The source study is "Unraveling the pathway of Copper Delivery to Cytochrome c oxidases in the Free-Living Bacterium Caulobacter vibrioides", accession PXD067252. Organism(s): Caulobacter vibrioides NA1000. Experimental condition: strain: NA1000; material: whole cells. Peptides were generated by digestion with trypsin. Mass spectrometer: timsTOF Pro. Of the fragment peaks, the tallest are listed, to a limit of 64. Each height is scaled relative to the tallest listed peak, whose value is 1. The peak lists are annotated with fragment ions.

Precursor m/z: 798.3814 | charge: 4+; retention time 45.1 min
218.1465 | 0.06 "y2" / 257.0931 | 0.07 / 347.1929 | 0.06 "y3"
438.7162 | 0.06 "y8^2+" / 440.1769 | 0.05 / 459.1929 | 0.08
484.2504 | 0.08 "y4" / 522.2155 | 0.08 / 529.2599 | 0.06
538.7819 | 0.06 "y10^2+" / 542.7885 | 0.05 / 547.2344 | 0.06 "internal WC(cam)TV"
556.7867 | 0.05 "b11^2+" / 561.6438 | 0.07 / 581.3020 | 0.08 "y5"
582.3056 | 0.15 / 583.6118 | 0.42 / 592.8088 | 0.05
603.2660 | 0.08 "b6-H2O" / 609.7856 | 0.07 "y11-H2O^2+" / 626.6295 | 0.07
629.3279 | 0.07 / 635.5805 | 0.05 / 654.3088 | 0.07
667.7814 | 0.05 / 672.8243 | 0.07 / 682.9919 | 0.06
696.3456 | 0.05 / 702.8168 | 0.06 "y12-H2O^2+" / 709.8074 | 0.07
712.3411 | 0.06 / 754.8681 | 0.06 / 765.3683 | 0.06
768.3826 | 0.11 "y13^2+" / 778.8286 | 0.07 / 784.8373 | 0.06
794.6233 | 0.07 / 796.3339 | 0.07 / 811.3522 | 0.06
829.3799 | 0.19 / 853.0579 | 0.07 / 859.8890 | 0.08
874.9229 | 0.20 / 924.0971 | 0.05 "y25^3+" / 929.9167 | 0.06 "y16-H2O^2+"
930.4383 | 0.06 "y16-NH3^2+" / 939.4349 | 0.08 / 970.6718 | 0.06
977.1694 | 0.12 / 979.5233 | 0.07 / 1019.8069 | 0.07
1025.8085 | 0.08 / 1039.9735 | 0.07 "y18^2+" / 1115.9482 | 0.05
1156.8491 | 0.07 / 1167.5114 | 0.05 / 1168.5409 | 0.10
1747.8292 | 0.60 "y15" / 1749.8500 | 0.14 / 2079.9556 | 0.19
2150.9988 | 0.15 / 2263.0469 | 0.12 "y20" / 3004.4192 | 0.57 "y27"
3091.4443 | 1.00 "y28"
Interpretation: VSSFEAVHAIAMAEPDIWC(cam)TVGTHPHEAK
Assignment confidence: 0.90
Mods: carbamidomethylation on C19 | Precursor mass error: -1.5 ppm | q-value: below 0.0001 | Order not shown by the fragments: S3-F4, E5-A9, I10-A11, M12-E14, P15-D16, I17-C19, T20-V21, G22-H24, A28-K29